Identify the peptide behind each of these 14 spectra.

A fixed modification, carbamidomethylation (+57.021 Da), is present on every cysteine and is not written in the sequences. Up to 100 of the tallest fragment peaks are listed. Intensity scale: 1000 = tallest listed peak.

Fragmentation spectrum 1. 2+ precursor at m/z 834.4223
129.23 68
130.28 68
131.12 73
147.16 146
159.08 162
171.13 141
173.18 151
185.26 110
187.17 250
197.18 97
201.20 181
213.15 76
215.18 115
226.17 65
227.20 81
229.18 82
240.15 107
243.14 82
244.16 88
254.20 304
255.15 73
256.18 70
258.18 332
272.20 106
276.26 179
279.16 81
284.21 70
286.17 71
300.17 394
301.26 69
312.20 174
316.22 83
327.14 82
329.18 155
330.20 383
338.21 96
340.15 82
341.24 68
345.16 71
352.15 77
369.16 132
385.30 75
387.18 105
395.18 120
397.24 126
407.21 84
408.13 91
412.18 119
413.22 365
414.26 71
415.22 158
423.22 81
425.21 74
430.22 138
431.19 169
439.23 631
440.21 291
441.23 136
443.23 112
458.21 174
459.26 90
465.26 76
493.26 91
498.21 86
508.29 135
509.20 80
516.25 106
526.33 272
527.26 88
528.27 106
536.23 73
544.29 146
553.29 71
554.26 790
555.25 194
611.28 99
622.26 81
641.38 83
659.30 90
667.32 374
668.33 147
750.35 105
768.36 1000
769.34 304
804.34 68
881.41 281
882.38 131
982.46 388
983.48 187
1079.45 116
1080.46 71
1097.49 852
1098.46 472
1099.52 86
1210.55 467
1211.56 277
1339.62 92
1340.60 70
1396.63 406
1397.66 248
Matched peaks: a(2) 131.12, y(1) 147.16, b(2) 159.08, a(3) 244.16, b(3)-H2O 254.20, b(3) 272.20, y(2) 276.26, b(4) 329.18, a(5) 430.22, y(3) 439.23, b(5) 458.21, y(4)-H2O 536.23, b(6)-H2O 553.29, y(4) 554.26, y(4)+i 555.25, y(5) 667.32, y(6)-H2O 750.35, y(6) 768.36, y(6)+i 769.34, y(7) 881.41, y(8) 982.46, y(9)-H2O 1079.45, y(9) 1097.49, y(9)+i 1098.46, y(10) 1210.55, y(11) 1339.62, y(11)+i 1340.60, y(12) 1396.63, y(12)+i 1397.66
Assignment: ASLGEIDTITLDYEK, 0.99

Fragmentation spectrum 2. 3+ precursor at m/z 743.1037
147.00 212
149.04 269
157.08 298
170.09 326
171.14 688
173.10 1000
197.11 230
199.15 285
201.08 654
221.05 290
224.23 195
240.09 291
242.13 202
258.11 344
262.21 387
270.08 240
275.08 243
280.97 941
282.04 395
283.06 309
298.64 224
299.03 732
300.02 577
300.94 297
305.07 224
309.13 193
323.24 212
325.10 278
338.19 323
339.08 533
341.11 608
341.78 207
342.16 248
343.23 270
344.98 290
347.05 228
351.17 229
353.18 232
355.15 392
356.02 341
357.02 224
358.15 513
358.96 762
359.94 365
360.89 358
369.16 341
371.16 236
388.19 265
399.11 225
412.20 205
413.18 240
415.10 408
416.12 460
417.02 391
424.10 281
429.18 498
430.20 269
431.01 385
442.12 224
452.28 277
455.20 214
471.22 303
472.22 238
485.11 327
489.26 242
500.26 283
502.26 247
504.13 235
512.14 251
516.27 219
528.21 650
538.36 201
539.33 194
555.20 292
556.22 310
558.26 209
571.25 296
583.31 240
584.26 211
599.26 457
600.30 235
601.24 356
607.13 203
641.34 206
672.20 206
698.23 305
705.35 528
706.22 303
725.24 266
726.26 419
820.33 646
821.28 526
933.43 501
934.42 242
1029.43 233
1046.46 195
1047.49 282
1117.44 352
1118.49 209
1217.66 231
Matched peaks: y(1) 147.00, a(2) 173.10, b(2) 201.08, y(2) 275.08, y(6)(2+) 353.18, y(3)-NH3 371.16, y(3) 388.19, b(5)-H2O 452.28, y(4) 489.26, b(11)(2+) 556.22, b(6) 583.31, y(6) 705.35, y(6)+i 706.22, y(7) 820.33, y(8) 933.43, y(8)+i 934.42, y(9) 1046.46, y(10) 1117.44, y(10)+i 1118.49
Assignment: SIVGLIPLFAVAIIDSETLQK, 0.99

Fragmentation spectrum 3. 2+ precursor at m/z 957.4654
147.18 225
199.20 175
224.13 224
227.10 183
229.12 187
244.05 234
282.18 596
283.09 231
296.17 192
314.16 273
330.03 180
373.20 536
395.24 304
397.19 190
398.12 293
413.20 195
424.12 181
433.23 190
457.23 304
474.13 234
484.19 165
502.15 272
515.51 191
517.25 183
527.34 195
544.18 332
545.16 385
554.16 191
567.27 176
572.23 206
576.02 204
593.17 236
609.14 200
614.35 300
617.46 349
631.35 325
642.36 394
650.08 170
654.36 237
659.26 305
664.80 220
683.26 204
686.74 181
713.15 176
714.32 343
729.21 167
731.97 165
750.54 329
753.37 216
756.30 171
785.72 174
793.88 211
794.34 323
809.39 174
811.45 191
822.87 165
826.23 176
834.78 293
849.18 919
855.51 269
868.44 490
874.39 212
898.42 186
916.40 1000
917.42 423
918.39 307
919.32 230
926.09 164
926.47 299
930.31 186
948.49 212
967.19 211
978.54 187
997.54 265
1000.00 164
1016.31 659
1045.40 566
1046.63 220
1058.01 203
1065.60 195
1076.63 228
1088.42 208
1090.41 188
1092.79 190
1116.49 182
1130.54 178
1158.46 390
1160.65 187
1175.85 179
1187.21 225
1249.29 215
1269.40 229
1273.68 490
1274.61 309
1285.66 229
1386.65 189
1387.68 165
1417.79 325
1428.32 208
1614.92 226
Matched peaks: y(1) 147.18, b(2) 229.12, y(3) 373.20, y(4)-H2O 484.19, y(4) 502.15, y(5) 631.35, b(7) 756.30, y(8)-H2O 898.42, y(8) 916.40, y(8)+i 917.42, parent-H2O(2+) 948.49, y(9) 1045.40, y(10) 1158.46, y(11) 1273.68, y(11)+i 1274.61, y(12) 1386.65, y(12)+i 1387.68
Assignment: IDPTTIDLEPSTEEPEK, 0.99

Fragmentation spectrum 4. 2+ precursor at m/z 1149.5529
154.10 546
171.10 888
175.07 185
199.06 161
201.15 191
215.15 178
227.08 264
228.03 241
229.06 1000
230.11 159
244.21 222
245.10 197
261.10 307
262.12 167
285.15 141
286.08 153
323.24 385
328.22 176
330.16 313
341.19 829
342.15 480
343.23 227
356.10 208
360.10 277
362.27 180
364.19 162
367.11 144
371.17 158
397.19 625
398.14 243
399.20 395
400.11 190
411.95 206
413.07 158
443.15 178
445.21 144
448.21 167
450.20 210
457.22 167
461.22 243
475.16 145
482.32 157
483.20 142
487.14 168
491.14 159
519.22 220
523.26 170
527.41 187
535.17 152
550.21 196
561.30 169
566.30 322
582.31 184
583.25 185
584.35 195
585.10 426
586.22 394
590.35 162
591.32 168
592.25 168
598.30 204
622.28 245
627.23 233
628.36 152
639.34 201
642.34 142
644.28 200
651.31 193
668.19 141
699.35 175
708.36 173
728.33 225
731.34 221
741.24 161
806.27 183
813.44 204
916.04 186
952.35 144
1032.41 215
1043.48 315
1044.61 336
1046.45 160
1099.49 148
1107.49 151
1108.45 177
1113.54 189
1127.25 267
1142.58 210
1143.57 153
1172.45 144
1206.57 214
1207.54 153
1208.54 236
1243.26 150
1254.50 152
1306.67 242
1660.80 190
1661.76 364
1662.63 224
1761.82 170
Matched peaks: y(1) 175.07, a(2) 201.15, b(2) 229.06, y(2)-H2O 244.21, b(3) 360.10, a(4) 445.21, y(10) 1107.49, y(11) 1206.57, y(11)+i 1207.54
Assignment: VEMITPEEYVGTLM[Oxidation]ELGQSR, 0.90

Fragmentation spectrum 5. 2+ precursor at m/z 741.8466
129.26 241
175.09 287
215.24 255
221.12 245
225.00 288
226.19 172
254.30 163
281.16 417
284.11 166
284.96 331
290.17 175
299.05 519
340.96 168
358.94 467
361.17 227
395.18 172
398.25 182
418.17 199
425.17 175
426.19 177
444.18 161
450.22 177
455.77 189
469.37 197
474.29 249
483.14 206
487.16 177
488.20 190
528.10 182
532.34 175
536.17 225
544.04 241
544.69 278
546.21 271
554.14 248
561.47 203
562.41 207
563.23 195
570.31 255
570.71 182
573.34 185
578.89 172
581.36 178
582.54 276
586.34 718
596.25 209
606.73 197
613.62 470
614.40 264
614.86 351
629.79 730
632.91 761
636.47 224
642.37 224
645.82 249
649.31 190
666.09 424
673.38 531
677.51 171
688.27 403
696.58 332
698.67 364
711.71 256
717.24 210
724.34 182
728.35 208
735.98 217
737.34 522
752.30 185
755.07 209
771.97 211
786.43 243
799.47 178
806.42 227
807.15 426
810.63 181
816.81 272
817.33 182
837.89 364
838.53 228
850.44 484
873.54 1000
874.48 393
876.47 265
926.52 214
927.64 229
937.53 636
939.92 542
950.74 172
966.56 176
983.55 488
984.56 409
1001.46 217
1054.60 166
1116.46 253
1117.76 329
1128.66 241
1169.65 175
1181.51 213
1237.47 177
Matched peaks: b(2) or y(1) 175.09, b(4) 418.17, y(3) 450.22, y(8)(2+) 469.37, b(5)-H2O 528.10, b(5) 546.21, y(12)(2+) 698.67, b(7)-H2O 728.35, y(6) 737.34, y(7) 850.44, y(8) 937.53
Assignment: SSQDQSLSSLM[Oxidation]QR, 0.99

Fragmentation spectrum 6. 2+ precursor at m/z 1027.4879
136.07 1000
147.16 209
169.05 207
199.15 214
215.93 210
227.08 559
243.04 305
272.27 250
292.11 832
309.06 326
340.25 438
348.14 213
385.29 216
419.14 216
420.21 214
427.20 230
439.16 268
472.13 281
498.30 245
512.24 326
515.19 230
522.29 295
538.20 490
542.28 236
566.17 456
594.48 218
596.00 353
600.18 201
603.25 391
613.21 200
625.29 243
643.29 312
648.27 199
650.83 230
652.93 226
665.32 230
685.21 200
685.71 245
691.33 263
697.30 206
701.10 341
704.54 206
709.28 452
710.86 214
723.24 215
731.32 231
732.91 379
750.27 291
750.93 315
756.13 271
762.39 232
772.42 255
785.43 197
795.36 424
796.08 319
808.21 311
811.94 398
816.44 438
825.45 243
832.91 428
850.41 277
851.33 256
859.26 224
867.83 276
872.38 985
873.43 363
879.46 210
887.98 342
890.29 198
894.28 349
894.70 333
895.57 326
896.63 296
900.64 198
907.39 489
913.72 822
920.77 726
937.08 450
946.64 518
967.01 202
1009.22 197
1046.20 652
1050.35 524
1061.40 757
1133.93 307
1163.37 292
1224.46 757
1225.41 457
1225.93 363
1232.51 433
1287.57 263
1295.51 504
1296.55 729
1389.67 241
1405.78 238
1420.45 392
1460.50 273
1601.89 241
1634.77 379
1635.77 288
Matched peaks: Imm-Y 136.07, y(1) 147.16, b(3) 292.11, y(4) 512.24, y(5) 625.29, y(10)(2+) 648.27, a(7) 731.32, y(6) 785.43, y(8) 1061.40, y(9) 1224.46, y(9)+i 1225.41, y(10) 1295.51, y(13) 1634.77, y(13)+i 1635.77
Assignment: AGYQPELAYFECLHEVK, 0.99

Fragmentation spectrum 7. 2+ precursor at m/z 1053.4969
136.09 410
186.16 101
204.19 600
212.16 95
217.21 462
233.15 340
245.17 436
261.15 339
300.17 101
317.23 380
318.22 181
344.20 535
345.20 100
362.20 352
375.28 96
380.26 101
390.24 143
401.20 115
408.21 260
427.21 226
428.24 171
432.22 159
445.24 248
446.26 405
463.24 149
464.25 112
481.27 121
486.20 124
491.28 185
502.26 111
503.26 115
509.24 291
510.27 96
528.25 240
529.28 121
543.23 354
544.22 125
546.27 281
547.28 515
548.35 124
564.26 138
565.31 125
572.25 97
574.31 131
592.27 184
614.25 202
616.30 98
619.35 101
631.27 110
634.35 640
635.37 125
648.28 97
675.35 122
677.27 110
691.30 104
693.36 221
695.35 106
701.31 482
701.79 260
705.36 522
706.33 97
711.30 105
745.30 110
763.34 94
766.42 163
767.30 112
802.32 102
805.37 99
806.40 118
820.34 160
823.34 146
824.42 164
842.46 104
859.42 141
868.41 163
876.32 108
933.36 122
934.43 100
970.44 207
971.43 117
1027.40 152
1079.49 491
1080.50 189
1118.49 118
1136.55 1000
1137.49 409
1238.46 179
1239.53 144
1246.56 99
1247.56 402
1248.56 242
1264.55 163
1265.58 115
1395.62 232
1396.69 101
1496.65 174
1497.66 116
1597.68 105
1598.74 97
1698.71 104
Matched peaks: Imm-Y 136.09, y(2)-H2O 186.16, y(2) 204.19, a(2) 217.21, b(2) 245.17, y(3)-NH3 300.17, y(3) 317.23, a(3) 380.26, b(3)-H2O 390.24, b(3) 408.21, y(4) 446.26, a(4) 481.27, b(4)-H2O 491.28, b(4) 509.24, b(4)+i 510.27, y(5) 547.28, y(5)+i 548.35, b(5)-H2O 592.27, y(6)-H2O 616.30, y(6) 634.35, y(6)+i 635.37, b(6)-H2O 693.36, y(7) 705.36, y(7)+i 706.33, b(6) 711.30, b(7)-H2O 824.42, b(7) 842.46, y(8) 868.41, b(8) 970.44, b(8)+i 971.43, b(9) 1027.40, y(10) 1079.49, y(10)+i 1080.50, y(11) 1136.55, y(11)+i 1137.49, b(11) 1238.46, b(11)+i 1239.53, y(12)-H2O 1246.56, y(12)-NH3 1247.56, y(12)-NH3+i 1248.56, y(12) 1264.55, y(12)+i 1265.58, y(13) 1395.62, y(13)+i 1396.69, y(14) 1496.65, y(14)+i 1497.66, y(15) 1597.68, y(15)+i 1598.74, y(16) 1698.71
Assignment: FPYTTTMQGPNYASTEIGK, 0.99

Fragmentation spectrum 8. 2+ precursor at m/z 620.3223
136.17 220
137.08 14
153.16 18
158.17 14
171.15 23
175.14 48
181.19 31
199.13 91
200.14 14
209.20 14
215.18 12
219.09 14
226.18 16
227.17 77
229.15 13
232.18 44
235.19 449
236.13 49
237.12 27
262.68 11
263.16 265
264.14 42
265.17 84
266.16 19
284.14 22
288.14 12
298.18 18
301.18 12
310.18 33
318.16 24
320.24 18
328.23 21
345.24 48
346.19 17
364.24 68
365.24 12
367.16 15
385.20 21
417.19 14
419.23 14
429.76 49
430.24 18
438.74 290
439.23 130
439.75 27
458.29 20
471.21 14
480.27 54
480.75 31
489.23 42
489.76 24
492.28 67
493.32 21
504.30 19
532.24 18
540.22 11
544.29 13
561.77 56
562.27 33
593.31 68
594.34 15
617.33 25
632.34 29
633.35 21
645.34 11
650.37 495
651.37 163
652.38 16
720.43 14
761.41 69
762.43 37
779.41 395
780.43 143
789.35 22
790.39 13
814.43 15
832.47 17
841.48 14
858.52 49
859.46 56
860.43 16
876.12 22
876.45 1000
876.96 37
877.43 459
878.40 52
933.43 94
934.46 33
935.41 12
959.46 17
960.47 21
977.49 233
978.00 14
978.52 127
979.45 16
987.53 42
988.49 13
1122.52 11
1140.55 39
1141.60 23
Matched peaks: Imm-Y 136.17, y(1) 175.14, y(2) 232.18, a(2) 235.19, b(2) 263.16, y(3)-NH3 328.23, y(3) 345.24, b(3) 364.24, b(3)+i 365.24, y(8)(2+) 438.74, y(9)(2+) 489.23, y(4) 492.28, y(4)+i 493.32, y(5) 593.31, y(5)+i 594.34, y(6)-H2O 632.34, y(6) 650.37, y(6)+i 651.37, y(7)-H2O 761.41, y(7) 779.41, y(7)+i 780.43, y(8)-H2O 858.52, y(8)-NH3 859.46, y(8)-NH3+i 860.43, y(8) 876.45, y(9)-NH3 960.47, y(9) 977.49, y(10) 1140.55, y(10)+i 1141.60
Assignment: VYTPEGTFLGR, 0.99

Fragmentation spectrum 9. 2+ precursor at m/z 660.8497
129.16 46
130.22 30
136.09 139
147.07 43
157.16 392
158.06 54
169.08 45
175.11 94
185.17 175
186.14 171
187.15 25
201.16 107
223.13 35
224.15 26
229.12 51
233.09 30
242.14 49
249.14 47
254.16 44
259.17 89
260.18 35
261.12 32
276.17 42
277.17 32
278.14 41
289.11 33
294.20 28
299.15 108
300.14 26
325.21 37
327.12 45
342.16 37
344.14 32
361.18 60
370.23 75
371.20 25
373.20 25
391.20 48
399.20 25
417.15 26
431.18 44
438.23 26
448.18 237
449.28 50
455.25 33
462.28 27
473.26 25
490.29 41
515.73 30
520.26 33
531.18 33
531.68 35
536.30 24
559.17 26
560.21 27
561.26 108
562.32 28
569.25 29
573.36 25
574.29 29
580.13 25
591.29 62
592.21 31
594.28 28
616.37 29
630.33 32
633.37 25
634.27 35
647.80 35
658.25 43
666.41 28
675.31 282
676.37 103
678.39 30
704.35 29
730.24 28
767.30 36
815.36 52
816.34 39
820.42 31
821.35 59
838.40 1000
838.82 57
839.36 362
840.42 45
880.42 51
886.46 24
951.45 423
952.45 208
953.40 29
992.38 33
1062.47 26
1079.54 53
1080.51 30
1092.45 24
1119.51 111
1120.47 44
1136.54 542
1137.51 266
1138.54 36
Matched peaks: Imm-Y 136.09, a(2) 157.16, y(1) 175.11, b(2) 185.17, b(3) 242.14, a(4) 342.16, y(3)-NH3 344.14, y(3) 361.18, b(4) 370.23, b(4)+i 371.20, y(4)-NH3 431.18, y(4) 448.18, y(4)+i 449.28, a(5) 455.25, y(5) 561.26, y(5)+i 562.32, y(6) 675.31, y(6)+i 676.37, y(7)-H2O 820.42, y(7)-NH3 821.35, y(7) 838.40, y(8) 951.45, y(8)+i 952.45, y(9)-NH3 1062.47, y(9) 1079.54, y(9)+i 1080.51, y(10)-NH3 1119.51, y(10)-NH3+i 1120.47, y(10) 1136.54, y(10)+i 1137.51
Assignment: AIGQIYNISGER, 0.99

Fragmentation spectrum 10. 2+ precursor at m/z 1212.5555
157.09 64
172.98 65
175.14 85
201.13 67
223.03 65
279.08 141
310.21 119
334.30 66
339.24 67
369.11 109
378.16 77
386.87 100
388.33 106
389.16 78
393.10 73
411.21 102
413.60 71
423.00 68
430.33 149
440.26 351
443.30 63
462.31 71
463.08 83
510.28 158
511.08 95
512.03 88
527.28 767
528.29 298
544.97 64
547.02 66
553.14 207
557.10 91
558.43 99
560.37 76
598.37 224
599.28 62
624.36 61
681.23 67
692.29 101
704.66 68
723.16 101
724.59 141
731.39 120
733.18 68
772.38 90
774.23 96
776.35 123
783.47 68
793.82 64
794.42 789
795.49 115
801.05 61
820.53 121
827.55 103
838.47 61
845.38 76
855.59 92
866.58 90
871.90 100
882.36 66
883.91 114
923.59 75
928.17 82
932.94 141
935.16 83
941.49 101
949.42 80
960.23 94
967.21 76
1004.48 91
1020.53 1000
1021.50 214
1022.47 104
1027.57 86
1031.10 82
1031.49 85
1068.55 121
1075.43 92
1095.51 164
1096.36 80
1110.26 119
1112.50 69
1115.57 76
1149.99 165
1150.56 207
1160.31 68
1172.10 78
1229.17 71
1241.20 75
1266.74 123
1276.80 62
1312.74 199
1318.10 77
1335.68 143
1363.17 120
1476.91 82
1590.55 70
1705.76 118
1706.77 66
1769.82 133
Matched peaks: y(1)-H2O 157.09, y(1) 175.14, b(3)-H2O 369.11, y(4) 430.33, b(4)-H2O 440.26, y(5)-NH3 510.28, y(5) 527.28, y(5)+i 528.29, b(5) 557.10, y(6) 598.37, y(6)+i 599.28, a(6) 692.29, y(8) 794.42, y(8)+i 795.49, y(9) 923.59, b(8) 949.42, y(10) 1020.53, y(10)+i 1021.50, b(9)-NH3 1095.51, b(9)-NH3+i 1096.36, b(9) 1112.50, y(12) 1312.74
Assignment: EQEAVYDNYYEPEPVAPPSAR, 0.99

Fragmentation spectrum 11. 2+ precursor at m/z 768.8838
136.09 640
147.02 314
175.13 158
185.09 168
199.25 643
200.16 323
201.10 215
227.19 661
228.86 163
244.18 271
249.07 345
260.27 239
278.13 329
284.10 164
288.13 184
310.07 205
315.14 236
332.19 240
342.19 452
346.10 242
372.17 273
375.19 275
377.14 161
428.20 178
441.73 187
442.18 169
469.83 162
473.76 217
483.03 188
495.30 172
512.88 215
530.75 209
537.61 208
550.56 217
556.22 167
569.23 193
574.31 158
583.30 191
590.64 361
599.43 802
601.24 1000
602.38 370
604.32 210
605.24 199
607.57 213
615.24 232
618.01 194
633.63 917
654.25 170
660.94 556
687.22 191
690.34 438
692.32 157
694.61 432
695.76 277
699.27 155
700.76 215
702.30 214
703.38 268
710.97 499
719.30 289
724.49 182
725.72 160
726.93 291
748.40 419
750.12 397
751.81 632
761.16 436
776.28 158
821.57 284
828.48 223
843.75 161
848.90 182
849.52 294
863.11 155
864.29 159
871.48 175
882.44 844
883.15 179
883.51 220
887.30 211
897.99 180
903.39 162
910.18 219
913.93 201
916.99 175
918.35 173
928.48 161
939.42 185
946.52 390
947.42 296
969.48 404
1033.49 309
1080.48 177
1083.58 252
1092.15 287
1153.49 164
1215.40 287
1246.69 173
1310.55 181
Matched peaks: Imm-Y 136.09, y(1) 147.02, a(2) 199.25, b(2) 227.19, y(2) 260.27, b(3)-H2O 372.17, y(3) 375.19, y(8)(2+) 473.76, b(5)-NH3 574.31, y(5)-H2O 583.30, y(5) 601.24, y(5)+i 602.38, y(6) 702.30, y(7) 849.52, b(8)-H2O 918.35, y(8)-H2O 928.48, y(8) 946.52, y(8)+i 947.42, y(9) 1033.49, y(11) 1310.55
Assignment: LLYNSPM[Oxidation]TPEDLK, 0.99

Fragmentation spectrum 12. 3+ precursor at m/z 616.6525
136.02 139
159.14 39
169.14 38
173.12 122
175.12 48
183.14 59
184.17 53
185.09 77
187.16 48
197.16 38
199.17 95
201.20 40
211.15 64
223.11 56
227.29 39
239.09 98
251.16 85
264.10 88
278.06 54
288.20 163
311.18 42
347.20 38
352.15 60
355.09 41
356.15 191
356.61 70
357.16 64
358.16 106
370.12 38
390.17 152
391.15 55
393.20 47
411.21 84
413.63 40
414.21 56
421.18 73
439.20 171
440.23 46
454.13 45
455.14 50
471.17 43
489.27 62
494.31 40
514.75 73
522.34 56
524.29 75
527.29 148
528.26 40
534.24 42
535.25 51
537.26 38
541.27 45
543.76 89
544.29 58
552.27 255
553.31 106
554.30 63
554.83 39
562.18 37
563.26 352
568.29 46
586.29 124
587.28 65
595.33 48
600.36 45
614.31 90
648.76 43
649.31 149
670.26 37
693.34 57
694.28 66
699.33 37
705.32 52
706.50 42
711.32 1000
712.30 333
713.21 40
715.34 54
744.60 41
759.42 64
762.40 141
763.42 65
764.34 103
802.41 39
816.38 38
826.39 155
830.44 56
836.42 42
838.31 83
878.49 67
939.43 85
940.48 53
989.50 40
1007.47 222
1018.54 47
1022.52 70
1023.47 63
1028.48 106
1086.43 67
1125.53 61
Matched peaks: a(2) 173.12, y(1) 175.12, b(2) 201.20, y(5)(2+) 264.10, y(7)(2+) 356.15, y(4) 390.17, y(4)+i 391.15, a(4) 411.21, y(8)(2+) 413.63, b(4)-H2O 421.18, b(4) 439.20, b(4)+i 440.23, y(5) 527.29, y(5)+i 528.26, b(5)-H2O 534.24, y(10)(2+) 543.76, b(5) 552.27, b(5)+i 553.31, y(11)(2+) 600.36, y(6) 614.31, y(12)(2+) 648.76, b(6) 649.31, y(7)-H2O 693.34, y(7)-NH3 694.28, y(13)(2+) 705.32, y(7) 711.32, y(7)+i 712.30, b(7) 762.40, b(7)+i 763.42, y(8) 826.39, y(9) 939.43, y(9)+i 940.48, b(9) 1022.52, y(10) 1086.43
Assignment: SLTHLPIM[Oxidation]IDPSHGTGR, 0.99

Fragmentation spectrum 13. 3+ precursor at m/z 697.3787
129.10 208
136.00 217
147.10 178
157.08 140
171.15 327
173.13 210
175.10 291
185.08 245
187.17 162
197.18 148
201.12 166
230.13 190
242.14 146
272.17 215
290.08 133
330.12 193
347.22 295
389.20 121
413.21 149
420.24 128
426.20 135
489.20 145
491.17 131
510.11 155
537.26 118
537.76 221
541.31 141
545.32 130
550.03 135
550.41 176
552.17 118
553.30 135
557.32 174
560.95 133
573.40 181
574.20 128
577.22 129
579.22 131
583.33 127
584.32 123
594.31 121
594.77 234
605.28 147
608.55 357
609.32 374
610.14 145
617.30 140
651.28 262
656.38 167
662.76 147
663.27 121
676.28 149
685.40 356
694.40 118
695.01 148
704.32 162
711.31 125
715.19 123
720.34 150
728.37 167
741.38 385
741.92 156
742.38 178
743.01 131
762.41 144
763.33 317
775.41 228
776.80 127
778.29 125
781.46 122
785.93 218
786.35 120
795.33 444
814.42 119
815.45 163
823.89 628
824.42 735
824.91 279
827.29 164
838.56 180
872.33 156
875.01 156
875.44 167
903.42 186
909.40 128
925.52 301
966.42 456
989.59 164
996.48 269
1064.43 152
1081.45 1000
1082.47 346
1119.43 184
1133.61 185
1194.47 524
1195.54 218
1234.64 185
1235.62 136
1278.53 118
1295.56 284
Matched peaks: y(1)-H2O 129.10, y(1) 147.10, b(2) 171.15, b(3) 242.14, y(3) 347.22, b(5)-H2O 426.20, b(6) 541.31, y(5) 573.40, b(12)(2+) or y(16)(3+) 583.33, y(14)(2+) 775.41, y(15)(2+) 824.42, y(7) 838.56, y(8) 925.52, y(9) 996.48, y(10) 1133.61, y(11) 1234.64, y(11)+i 1235.62
Assignment: LGATTPSDITHASHQLISLK, 0.99

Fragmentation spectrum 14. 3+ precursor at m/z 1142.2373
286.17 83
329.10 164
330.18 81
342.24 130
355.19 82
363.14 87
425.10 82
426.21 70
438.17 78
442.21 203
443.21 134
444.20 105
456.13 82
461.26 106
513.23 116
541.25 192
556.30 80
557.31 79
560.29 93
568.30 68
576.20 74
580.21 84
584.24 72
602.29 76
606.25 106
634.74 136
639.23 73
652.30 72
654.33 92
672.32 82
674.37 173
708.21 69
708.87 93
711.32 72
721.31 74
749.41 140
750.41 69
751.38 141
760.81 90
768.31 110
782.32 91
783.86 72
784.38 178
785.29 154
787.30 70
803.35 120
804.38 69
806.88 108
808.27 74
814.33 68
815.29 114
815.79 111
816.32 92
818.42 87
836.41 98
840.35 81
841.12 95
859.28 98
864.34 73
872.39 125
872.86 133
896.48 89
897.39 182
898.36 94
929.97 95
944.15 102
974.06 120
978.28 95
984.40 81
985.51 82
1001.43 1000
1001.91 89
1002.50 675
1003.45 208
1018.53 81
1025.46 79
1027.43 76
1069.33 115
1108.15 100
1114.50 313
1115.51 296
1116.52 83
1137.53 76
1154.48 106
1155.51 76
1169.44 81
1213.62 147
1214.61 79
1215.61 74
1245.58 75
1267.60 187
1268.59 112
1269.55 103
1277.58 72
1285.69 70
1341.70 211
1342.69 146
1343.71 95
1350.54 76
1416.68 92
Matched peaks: b(4) 355.19, b(5) 442.21, y(4) 461.26, b(10)(2+) 513.23, y(5) 560.29, y(6) 674.37, b(8) 749.41, b(8)+i 750.41, b(14)(2+) 751.38, y(7) 803.35, y(7)+i 804.38, b(16)(2+) 872.39, b(9) 896.48, y(9)-NH3 984.40, y(9) 1001.43, b(10) 1025.46, y(10) 1114.50, b(11) 1154.48, b(11)+i 1155.51, y(11) 1213.62, y(11)+i 1214.61, b(12) 1267.60, b(12)+i 1268.59, y(13) 1341.70, y(13)+i 1342.69
Assignment: VSAPSHGIM[Oxidation]EEIM[Oxidation]SQLIDIGAVIPTENVQDAK, 0.99

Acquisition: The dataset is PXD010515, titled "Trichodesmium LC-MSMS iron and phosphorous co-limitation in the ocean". This sample is of Trichodesmium erythraeum IMS101 origin. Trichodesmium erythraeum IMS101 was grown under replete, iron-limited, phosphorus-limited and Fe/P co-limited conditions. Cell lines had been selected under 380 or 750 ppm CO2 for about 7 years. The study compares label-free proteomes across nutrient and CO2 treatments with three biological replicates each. Experimental condition: strain: IMS101. Digestion of the proteins employed trypsin. The spectra were recorded on Orbitrap Fusion. Fragment m/z values are accurate only to about 0.5.